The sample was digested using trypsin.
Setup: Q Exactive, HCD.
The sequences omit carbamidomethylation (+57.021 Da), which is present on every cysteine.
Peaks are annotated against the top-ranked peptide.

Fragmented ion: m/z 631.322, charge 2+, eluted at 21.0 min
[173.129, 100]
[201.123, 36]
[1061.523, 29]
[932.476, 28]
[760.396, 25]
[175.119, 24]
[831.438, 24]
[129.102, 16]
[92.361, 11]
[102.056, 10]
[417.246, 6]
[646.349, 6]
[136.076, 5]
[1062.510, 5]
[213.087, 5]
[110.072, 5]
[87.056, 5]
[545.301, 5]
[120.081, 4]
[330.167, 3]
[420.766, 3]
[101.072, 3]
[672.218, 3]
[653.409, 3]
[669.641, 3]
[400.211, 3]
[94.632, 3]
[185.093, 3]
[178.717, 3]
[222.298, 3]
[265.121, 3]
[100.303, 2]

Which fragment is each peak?
87.06  immonium N
101.07  immonium Q
102.06  immonium E
173.13  a2
175.12  y1
201.12  b2
330.17  b3
400.21  y3-NH3
417.25  y3
545.30  y4
646.35  y5
760.40  y6
831.44  y7
932.48  y8
1061.52  y9

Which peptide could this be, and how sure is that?
SLETANTQLER
Reliability: firm, 99%

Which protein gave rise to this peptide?
Keratin, type I cytoskeletal 13 (LOC106564957, A0A1S3L7Q2), residues 98 to 108.

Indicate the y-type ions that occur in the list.
y1, y3, y4, y5, y6, y7, y8 and y9.

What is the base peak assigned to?
The peak at m/z 173.129 is the ion a2, which here means the first 2 residues (SL), charge 1+, minus CO.